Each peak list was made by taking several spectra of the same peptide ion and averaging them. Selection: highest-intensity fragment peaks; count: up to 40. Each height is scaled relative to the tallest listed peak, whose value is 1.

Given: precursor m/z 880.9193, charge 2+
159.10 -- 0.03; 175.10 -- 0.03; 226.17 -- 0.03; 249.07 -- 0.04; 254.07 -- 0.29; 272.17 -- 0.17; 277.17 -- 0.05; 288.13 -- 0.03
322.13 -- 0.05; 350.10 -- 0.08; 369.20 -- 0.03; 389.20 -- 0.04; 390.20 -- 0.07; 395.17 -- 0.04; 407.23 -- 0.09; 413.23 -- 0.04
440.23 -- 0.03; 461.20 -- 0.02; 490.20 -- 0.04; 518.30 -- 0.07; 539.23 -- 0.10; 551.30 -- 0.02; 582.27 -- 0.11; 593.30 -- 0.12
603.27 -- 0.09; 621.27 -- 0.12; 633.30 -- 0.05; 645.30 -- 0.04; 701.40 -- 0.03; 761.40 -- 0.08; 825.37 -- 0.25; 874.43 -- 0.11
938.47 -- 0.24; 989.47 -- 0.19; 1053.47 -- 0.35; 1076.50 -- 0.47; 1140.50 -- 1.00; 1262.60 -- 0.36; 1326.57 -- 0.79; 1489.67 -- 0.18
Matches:
1. GTLYWSDLQDM[+15.9949]FLR - 99%
Mods: oxidation on M11
Formula: C80H117N19O24S
Intensity explained: 66%
Source protein: Transferrin receptor protein 2 (Tfr2, B2GUY2)
Organism: Rattus norvegicus
Order taken from the database: G1-L3, Q9-D10, M11-F12
Peak assignments: 175.10 is y1, 254.07 is b3-H2O, 272.17 is b3, 288.13 is y2, 407.23 is a4, 518.30 is y8-H2O²⁺, 582.27 is y4, 593.30 is a5, 603.27 is b5-H2O, 621.27 is b5, 825.37 is y6, 938.47 is y7, 1053.47 is y8, 1140.50 is y9, 1326.57 is y10, 1489.67 is y11

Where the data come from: The sample analysed here came from Rattus norvegicus. Ion dissociation was performed by CID. Fragments were measured at unit resolution, so match them within 0.5 m/z.